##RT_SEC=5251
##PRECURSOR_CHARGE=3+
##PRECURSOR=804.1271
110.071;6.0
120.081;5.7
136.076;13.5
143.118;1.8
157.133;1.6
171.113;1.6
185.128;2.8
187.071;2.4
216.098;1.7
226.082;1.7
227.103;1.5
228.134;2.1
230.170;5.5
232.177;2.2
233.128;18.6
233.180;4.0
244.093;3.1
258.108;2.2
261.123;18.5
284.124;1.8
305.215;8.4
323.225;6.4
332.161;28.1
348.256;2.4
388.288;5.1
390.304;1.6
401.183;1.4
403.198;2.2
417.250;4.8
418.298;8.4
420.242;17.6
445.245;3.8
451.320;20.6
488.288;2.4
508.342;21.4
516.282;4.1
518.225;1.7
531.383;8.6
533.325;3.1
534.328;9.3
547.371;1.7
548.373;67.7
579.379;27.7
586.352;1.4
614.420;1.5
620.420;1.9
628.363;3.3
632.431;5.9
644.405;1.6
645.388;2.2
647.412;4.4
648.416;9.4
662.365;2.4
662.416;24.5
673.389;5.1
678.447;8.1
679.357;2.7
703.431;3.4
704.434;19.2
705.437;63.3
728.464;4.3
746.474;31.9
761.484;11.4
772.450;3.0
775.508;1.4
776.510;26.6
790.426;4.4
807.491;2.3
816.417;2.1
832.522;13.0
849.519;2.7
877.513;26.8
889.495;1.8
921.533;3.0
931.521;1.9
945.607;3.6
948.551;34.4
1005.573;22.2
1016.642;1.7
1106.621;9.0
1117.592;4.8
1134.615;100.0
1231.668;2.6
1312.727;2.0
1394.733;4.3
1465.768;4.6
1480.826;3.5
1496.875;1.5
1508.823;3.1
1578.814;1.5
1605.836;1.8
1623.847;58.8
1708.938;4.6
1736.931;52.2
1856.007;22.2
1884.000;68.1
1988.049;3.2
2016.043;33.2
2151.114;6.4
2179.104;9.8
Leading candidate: (tmtpro)-LLTNMAGEPYAIAVNPK(tmtpro)
Probability: 0.99
Chemical formula: C97[13C]14H182N22[15N]4O30S
Precursor mass error: +0.3 ppm
Matched intensity: 43%
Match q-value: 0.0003
Stretches of unproven order: none
Fragment assignments:
- imm. Y, 136.076
- internal-AGE, 258.108
- internal-GEP, 284.124
- intact tag, 305.215
- internal-PYA, 332.161
- a1, 390.304
- b1, 418.298
- internal-PYAI, 445.245
- y1, 451.320
- internal-PYAIA, 516.282
- b2, 531.383
- y2, 548.373
- b3-H2O, 614.420
- b3, 632.431
- y3-H2O, 644.405
- y3-NH3, 645.388
- y3, 662.416
- b4-H2O, 728.464
- b4, 746.474
- y4, 761.484
- y5, 832.522
- a5, 849.519
- b5, 877.513
- b6-NH3, 931.521
- y6, 945.607
- b6, 948.551
- b7, 1005.573
- y7, 1016.642
- a8, 1106.621
- b8-NH3, 1117.592
- b8, 1134.615
- b9, 1231.668
- b10, 1394.733
- b11, 1465.768

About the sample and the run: organism=Rattus norvegicus. Sample conditions: material: hippocampus; time: aged (70 weeks old at start); tmt mix: ethanol gavage and water gavage rats; fraction: 15. The protease used was trypsin. The instrument was Q Exactive HF.